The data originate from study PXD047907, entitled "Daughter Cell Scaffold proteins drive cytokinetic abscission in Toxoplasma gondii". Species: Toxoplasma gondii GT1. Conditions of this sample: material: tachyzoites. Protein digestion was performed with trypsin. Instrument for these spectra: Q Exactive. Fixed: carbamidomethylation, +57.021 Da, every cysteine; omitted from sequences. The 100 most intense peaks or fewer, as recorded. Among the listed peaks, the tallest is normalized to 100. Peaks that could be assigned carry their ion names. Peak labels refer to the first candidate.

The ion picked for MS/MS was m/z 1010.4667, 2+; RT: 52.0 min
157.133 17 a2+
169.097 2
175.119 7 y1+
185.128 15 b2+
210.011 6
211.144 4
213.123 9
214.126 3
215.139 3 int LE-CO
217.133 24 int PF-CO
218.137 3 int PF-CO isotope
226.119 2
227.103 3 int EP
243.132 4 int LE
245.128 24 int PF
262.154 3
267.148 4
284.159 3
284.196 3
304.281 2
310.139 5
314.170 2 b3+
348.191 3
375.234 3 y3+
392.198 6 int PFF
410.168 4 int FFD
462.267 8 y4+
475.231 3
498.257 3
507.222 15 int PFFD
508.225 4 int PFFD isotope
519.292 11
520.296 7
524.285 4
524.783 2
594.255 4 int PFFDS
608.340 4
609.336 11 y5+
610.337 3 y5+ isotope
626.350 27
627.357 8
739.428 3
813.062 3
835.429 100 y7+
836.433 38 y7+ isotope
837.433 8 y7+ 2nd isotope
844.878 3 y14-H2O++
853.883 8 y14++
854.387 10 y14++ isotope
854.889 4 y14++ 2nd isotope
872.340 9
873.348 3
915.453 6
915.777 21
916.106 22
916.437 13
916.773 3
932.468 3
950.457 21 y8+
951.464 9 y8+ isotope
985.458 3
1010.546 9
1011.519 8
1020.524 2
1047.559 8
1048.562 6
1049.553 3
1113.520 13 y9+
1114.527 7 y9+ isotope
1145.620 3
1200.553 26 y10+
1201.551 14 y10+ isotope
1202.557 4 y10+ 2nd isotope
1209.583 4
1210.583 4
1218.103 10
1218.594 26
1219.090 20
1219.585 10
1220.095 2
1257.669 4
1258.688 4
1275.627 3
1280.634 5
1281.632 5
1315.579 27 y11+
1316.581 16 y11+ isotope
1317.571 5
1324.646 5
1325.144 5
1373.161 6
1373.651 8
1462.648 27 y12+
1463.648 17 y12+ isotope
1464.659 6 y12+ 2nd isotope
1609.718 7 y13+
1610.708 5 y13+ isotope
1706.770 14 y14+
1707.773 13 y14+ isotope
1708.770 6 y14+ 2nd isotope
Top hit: ALEPFFDSYDPEFSSLR (confidence 0.99)
Precursor error: -3.6 ppm
Observed mass: 2018.919 Da
Order not fixed by the main ion series: A1-L2, P11-E12, S15-L16